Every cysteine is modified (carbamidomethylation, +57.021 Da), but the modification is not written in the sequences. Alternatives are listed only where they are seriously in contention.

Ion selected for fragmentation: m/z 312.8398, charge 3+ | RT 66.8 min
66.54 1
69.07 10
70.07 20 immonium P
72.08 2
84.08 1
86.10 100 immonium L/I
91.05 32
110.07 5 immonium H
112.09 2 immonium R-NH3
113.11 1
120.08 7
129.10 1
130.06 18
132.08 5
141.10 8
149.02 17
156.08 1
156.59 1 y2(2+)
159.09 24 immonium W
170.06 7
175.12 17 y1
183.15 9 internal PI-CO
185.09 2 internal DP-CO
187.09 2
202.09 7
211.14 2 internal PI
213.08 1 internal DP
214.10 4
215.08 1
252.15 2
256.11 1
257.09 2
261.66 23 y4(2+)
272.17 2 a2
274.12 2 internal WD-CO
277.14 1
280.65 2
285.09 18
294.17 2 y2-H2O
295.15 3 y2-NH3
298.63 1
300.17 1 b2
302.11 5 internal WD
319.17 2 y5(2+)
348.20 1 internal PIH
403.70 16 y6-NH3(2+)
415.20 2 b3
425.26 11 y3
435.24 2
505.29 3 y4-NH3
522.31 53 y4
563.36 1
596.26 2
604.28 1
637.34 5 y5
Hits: {"IWDPIHR": "99%"}
Mods: none | Precursor error: -0.2 ppm | Bonds covered: 5 of 6 | Neutral mass: 935.498 Da | Residues whose order the peaks leave open: I1-W2

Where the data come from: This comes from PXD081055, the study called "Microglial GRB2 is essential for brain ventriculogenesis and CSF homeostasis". The origin of the sample is Mus musculus. Conditions of this sample: material: whole brain; genotype: wild type (Grb2 fl/fl control). Protein cleavage by trypsin. Measured on Q Exactive Plus (HCD).